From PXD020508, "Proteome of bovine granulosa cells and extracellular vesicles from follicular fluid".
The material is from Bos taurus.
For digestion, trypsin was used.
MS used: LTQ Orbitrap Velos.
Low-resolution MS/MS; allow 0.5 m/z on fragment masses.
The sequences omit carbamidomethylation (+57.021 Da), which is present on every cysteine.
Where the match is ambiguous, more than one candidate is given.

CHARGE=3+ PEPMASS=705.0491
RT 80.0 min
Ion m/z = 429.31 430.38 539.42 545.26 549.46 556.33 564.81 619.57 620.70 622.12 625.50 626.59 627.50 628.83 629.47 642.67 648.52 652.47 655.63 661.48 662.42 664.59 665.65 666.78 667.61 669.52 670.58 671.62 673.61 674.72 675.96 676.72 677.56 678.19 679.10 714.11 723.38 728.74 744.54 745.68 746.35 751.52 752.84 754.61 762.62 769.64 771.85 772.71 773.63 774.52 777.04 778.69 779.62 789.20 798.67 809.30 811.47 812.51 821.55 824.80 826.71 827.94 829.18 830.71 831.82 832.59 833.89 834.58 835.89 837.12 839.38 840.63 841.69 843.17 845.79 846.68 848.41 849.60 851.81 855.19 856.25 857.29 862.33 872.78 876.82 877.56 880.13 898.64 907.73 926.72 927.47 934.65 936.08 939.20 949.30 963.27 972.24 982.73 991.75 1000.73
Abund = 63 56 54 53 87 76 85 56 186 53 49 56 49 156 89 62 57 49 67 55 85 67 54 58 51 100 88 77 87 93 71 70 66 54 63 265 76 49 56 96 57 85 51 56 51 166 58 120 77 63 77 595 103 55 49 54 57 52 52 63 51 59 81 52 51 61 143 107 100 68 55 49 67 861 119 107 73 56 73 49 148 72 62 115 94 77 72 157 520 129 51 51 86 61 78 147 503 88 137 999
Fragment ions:
* 545.26 = y5
* 673.61 = y6 +K
* 564.81 = y10^2
* 628.83 = y11^2 +Q
* 714.11 = y13^2 +GI
* 778.69 = y14^2 +E
* 843.17 = y15^2 +E
* 907.73 = y16^2 +E
* 972.24 = y17^2 +E
* 1000.73 = y18^2 +G
Proposed sequence: LGEEEEGIQLLQTKDLVAK
Estimated probability: 99%
Could also be: none in contention
Modifications: none | Chemical formula: C92H157N23O33 | Monoisotopic mass: 2112.1314 Da | Precursor error: -2.8 ppm | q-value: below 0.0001 | Precursor neutral mass: 2112.125 Da | Order taken from the database: G7-I8, L10-T13, D15-K19